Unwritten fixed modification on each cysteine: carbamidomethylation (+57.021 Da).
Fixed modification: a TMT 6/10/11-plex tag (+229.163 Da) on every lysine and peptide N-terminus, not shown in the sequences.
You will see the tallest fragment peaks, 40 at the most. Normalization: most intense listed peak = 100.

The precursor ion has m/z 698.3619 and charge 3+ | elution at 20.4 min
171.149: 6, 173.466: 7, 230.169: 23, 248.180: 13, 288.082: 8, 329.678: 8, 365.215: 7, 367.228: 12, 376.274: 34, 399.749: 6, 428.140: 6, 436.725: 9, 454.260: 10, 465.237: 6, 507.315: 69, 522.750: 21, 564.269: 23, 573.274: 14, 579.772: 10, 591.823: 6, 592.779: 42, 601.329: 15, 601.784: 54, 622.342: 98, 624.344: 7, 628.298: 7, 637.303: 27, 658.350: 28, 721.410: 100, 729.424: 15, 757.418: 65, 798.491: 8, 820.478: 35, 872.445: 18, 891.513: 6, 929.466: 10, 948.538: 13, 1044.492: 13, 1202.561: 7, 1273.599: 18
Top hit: HSFGVN[Deamidated]GDTGAVVDMK (0.99)
Mods: deamidation on N6
Precursor error: -1.2 ppm
Intensity explained: 91%
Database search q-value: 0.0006
Protein: T-complex protein 1 subunit gamma (CTHT_0002430, G0RZC0)
Protein positions: 497-512
Residues whose order the peaks leave open: none
Fragment matches:
230.169 cleaved tag
288.082 int(N[Deamidated]GD)
329.678 b4^2+
367.228 b1
376.274 y1
436.725 b6^2+
454.260 b2
465.237 b7^2+
507.315 y2
522.750 b8^2+
564.269 b9-H2O^2+
573.274 b9^2+
592.779 b10-H2O^2+
601.329 b3
601.784 b10^2+
622.342 y3
628.298 b11-H2O^2+
637.303 b11^2+
658.350 b4
721.410 y4
729.424 a5
757.418 b5
820.478 y5
872.445 b6
891.513 y6
929.466 b7
948.538 y7
1044.492 b8
1202.561 b10
1273.599 b11

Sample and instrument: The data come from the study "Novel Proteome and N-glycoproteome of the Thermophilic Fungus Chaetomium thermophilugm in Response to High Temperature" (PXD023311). The sample derives from Thermochaetoides thermophila. Recorded for this sample: strain: CGMCC 3.17990; material: mycelium; medium: CCM medium; time: 3 days growth; temperature: 30, 50 and 55 °C mixed in one TMT set; fraction: 11. Proteolysis was carried out with trypsin. The measurements used Q Exactive Plus as the mass spectrometer and HCD for fragmentation.